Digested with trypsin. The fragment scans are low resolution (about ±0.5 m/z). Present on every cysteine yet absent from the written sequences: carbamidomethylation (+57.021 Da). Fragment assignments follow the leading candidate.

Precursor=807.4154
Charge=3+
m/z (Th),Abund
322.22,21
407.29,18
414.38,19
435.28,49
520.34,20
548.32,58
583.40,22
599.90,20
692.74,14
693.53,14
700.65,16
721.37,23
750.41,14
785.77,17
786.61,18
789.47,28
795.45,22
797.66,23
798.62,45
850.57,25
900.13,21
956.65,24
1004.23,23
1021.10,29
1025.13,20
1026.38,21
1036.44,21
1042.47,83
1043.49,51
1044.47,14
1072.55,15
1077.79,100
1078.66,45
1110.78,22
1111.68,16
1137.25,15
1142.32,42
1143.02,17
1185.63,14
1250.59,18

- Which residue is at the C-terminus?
  K, that is, lysine.

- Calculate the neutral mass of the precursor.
  2419.224 Da. Working: subtract the proton mass 1.00728 from the m/z, then multiply by 3.

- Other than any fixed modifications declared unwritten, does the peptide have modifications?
  Modifications to report: none.

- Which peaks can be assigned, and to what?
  {"y4": 414.38, "y9": 1042.47, "y12 2+": 692.74, "y13 2+": 750.41, "y14 2+": 785.77, "y16 2+": 900.13, "y17 2+": 956.65, "y18 2+": 1021.10, "y19 2+": 1077.79, "y20 2+": 1142.32, "b6": 721.37, "b9": 1036.44, "b11": 1250.59, "b17 2+": 1004.23, "y15 2+ or b7": 850.57, "y9 iso1": 1043.49}

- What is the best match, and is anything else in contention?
  * HELELVEADLTKPESWEPAVK (prob. 99%)

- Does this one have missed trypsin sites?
  None were missed.

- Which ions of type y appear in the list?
  y4, y9, y12, y13, y14, y16, y17, y18, y19 and y20.